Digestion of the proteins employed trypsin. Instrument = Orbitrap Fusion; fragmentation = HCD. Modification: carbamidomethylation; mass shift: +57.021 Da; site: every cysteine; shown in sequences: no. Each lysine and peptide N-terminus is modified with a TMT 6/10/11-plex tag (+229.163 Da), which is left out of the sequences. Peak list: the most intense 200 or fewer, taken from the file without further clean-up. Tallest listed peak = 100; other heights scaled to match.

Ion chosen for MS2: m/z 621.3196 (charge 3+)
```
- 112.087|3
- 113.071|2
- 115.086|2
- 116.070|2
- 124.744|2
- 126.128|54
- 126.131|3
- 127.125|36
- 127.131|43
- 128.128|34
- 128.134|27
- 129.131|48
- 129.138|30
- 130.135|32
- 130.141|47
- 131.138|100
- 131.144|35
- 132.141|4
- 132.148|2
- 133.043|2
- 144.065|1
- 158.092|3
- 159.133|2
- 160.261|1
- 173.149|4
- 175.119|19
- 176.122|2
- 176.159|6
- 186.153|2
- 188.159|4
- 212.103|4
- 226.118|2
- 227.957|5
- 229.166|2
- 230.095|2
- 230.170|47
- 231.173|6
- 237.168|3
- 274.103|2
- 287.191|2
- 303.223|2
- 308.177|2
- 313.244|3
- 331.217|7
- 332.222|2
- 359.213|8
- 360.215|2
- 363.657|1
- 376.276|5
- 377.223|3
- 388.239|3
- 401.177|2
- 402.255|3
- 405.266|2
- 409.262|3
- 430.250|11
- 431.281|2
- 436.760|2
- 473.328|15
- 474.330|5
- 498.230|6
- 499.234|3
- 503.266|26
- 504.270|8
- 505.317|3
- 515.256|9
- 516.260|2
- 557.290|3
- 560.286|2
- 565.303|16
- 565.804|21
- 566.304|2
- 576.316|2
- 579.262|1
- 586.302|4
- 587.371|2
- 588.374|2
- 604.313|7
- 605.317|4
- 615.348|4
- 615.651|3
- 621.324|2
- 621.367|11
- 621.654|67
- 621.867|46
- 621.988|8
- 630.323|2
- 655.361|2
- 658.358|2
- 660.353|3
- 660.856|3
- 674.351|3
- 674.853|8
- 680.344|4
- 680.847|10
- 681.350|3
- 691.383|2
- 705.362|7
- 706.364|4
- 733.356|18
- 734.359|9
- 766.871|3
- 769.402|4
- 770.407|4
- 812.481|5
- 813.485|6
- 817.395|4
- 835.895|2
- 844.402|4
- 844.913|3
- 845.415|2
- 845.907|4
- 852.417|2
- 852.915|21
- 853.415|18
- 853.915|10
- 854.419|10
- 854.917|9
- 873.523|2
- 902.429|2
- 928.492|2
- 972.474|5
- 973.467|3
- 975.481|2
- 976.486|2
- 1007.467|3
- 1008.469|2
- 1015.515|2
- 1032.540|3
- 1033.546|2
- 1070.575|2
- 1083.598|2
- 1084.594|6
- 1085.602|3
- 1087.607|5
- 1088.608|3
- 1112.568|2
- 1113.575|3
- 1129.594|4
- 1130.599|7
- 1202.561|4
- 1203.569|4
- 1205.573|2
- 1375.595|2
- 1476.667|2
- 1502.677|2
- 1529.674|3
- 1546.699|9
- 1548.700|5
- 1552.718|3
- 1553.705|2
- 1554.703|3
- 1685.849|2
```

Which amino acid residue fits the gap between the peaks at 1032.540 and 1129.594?
They sit 97.054 apart, and that matches proline (P) (residue mass 97.053).

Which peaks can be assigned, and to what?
[(112.087, "immonium R-NH3"), (126.128, "reporter"), (126.131, "reporter"), (127.125, "reporter"), (127.131, "reporter"), (128.128, "reporter"), (128.134, "reporter"), (129.131, "reporter"), (129.138, "reporter"), (130.135, "reporter"), (130.141, "reporter"), (131.138, "reporter"), (131.144, "reporter"), (132.141, "reporter+i"), (132.148, "reporter+i"), (133.043, "immonium C(cam)"), (158.092, "y1-NH3"), (175.119, "y1"), (176.122, "y1+i"), (230.170, "tag ion"), (231.173, "tag ion+i"), (274.103, "internal GDT"), (303.223, "a1"), (331.217, "b1"), (332.222, "b1+i"), (388.239, "b2"), (401.177, "y3-NH3"), (436.760, "y5²⁺"), (498.230, "y4-NH3"), (499.234, "y4-NH3+i"), (503.266, "b3"), (504.270, "b3+i"), (515.256, "y4"), (516.260, "y4+i"), (565.303, "y7²⁺"), (565.804, "y7²⁺+i"), (566.304, "y7²⁺+2i"), (576.316, "a4"), (586.302, "b4-H2O"), (604.313, "b4"), (605.317, "b4+i"), (615.348, "internal PCK"), (621.324, "p³⁺"), (674.351, "b8²⁺"), (680.344, "y9²⁺"), (705.362, "a5"), (706.364, "a5+i"), (733.356, "b5"), (734.359, "b5+i"), (1015.515, "y6-NH3"), (1032.540, "y6"), (1033.546, "y6+i"), (1112.568, "y7-NH3"), (1129.594, "y7")]

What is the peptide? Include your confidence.
1. TGDTEPCKPNER, probability 99%

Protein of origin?
RNA helicase (Mtr4, Q9Y134), residues 725 to 736.